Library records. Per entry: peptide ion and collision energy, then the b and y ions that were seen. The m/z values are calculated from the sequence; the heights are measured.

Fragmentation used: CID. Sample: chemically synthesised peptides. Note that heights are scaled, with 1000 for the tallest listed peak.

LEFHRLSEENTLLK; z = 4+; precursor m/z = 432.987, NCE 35
130.6021 = 23 = y(2)^2; 147.1128 = 34 = y(1)
187.1441 = 11 = y(3)^2; 228.4590 = 34 = b(5)^3
237.6679 = 11 = y(4)^2; 243.1339 = 102 = b(2)
260.1969 = 148 = y(2); 338.1785 = 11 = b(8)^3
342.1848 = 11 = b(5)^2; 373.2809 = 125 = y(3)
381.1927 = 114 = b(9)^3; 442.2429 = 11 = b(7)^2
447.2491 = 34 = y(11)^3; 452.8896 = 159 = b(11)^3
474.3286 = 45 = y(4); 490.5843 = 1000 = b(12)^3
506.7642 = 125 = b(8)^2; 527.2612 = 91 = b(4)
528.2790 = 193 = b(13)^3; 571.2855 = 170 = b(9)^2
588.3715 = 23 = y(5); 628.3069 = 227 = b(10)^2
670.3701 = 34 = y(11)^2; 678.8307 = 136 = b(11)^2
735.3728 = 11 = b(12)^2

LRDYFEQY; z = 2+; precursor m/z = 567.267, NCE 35
182.0812 = 280 = y(1); 270.1924 = 70 = b(2)
310.1397 = 220 = y(2); 385.2194 = 40 = b(3)
412.7005 = 120 = b(6)^2; 439.1823 = 80 = y(3)
476.7298 = 1000 = b(7)^2; 510.7247 = 10 = y(7)^2
548.2827 = 150 = b(4); 586.2507 = 50 = y(4)
695.3511 = 420 = b(5); 749.3141 = 10 = y(5)
824.3937 = 640 = b(6); 864.3410 = 60 = y(6)
952.4523 = 970 = b(7)

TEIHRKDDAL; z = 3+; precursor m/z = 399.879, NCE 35
132.1019 = 60 = y(1); 203.1390 = 170 = y(2)
231.0975 = 180 = b(2); 344.1816 = 20 = b(3)
359.1981 = 40 = y(6)^2; 383.2219 = 30 = b(6)^2
427.7276 = 170 = y(7)^2; 440.7354 = 20 = b(7)^2
481.2405 = 30 = b(4); 484.2696 = 1000 = y(8)^2
498.2489 = 80 = b(8)^2; 533.7675 = 870 = b(9)^2
548.7909 = 130 = y(9)^2; 561.2878 = 30 = y(5)

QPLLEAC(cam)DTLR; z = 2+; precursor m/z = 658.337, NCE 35
389.2507 = 74 = y(3); 489.2397 = 74 = y(8)^2
504.2776 = 111 = y(4); 545.7817 = 148 = y(9)^2
664.3083 = 185 = y(5); 735.3454 = 1000 = y(6)
864.3880 = 556 = y(7); 977.4720 = 74 = y(8)
1090.5562 = 37 = y(9)